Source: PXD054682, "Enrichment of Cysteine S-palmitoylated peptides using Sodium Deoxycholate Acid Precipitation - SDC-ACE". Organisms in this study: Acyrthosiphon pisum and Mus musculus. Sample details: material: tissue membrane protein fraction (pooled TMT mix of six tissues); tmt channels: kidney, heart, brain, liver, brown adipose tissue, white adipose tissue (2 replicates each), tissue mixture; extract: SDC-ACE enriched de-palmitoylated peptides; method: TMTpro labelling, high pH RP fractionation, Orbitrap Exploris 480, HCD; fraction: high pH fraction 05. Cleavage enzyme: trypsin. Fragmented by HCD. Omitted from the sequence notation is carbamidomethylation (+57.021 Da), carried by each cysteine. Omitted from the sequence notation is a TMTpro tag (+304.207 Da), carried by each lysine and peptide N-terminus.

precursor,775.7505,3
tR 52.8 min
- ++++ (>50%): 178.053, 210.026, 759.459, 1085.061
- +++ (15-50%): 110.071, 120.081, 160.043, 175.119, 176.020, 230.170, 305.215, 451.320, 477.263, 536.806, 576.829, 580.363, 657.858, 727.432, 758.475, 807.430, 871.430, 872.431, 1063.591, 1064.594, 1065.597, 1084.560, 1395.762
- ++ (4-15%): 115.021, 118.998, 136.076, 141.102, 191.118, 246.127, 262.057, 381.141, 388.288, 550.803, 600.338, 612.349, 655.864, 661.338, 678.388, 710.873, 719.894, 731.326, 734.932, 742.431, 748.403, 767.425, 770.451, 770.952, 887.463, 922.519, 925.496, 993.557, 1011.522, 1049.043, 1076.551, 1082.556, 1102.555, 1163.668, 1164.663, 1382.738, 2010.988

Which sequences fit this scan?
GDKENASQCFEK
Certainty: very strong

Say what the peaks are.
120.08 Imm-F | 305.22 tag ion | 451.32 y1 | 477.26 b2 | 576.83 b5(2+) | 580.36 y2 | 612.35 b6(2+) | 655.86 b7(2+) | 719.89 b8(2+) | 727.43 y3 | 887.46 y4 | 1102.56 y6

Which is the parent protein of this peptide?
RNA polymerase-associated protein CTR9 homolog (Ctr9, Q62018, Mus musculus), residues 355 to 366.

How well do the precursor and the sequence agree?
The m/z should be 775.7490 in theory, so the error is +1.9 ppm.

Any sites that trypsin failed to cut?
1 in total, after K3.